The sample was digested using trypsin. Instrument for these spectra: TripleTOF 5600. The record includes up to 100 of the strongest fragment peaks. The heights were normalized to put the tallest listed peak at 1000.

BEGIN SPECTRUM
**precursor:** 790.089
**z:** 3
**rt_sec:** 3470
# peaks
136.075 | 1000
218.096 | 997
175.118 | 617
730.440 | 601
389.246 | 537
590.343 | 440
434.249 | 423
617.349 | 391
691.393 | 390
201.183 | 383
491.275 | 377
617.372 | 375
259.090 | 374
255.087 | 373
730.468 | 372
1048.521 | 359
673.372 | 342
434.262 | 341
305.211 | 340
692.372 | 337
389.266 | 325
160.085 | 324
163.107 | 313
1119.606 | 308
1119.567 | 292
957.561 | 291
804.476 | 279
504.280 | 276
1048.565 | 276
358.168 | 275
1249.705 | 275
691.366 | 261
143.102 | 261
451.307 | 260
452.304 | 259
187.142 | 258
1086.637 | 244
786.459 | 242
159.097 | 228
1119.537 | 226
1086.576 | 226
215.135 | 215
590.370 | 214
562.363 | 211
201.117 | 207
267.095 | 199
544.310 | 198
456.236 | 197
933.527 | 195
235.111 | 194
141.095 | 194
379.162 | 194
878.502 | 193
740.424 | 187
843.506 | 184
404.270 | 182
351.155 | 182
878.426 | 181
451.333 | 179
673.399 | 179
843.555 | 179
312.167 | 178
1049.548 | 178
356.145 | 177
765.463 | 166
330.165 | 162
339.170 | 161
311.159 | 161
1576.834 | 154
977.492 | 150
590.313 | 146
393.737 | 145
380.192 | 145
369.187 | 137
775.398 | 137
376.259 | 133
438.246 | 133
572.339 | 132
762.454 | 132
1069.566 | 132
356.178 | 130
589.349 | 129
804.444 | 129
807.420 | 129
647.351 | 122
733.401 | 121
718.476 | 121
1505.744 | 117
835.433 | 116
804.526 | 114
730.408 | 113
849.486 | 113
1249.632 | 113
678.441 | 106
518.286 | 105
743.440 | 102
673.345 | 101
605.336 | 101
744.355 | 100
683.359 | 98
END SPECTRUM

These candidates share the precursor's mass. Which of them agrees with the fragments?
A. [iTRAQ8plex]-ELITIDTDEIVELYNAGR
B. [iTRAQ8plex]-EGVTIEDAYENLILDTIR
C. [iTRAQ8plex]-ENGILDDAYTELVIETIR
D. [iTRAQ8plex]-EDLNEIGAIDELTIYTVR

Answer: B, [iTRAQ8plex]-EGVTIEDAYENLILDTIR.

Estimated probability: 99%
What each peak is: 136.075 = Imm-Y; 175.118 = y1; 305.211 = intact tag; 330.165 = internal LDT; 389.246 = y3; 434.249 = b1; 491.275 = b2; 504.280 = y4; 572.339 = b3-H2O; 590.343 = b3; 617.372 = y5; 673.372 = b4-H2O; 691.393 = b4; 730.440 = y6; 786.459 = b5-H2O; 804.476 = b5; 933.527 = b6; 957.561 = y8; 1048.565 = b7; 1086.637 = y9; 1119.567 = b8